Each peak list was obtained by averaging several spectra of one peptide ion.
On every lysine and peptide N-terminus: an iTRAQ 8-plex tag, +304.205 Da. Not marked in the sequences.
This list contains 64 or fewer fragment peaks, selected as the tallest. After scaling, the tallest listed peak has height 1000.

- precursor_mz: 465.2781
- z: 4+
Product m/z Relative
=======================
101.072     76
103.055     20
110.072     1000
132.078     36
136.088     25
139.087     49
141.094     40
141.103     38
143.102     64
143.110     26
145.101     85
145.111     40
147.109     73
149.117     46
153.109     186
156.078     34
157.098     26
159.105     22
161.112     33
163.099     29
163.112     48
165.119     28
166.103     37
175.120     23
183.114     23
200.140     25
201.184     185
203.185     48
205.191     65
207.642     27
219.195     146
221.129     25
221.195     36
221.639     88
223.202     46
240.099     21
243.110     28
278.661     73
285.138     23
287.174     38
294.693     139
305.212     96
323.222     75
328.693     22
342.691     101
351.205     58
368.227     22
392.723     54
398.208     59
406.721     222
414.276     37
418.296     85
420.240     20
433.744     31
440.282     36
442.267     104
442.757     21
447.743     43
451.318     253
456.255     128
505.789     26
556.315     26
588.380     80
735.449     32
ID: HNQQVVLFHK, confident, 99%
PTMs: only the fixed ones
Chemical formula: C71[13C]14H136N24[15N]2O20
Protein: Dual-action ribosomal maturation protein DarP (darP, P0A8X0)
Explained peaks:
ion	m/z
imm. Q	101.072
imm. H	110.072
b1^2	221.639
int. NQ	243.110
b2^2	278.661
int. FH	285.138
y2^2	294.693
intact tag	305.212
b3^2	342.691
y3^2	368.227
b4-NH3^2	398.208
b4^2	406.721
a1	414.276
int. QVVL	440.282
b5-NH3^2	447.743
y1	451.318
b5^2	456.255
b6^2	505.789
b2	556.315
y2	588.380
y3	735.449

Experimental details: The sample is from Escherichia coli. Fragmentation method: HCD.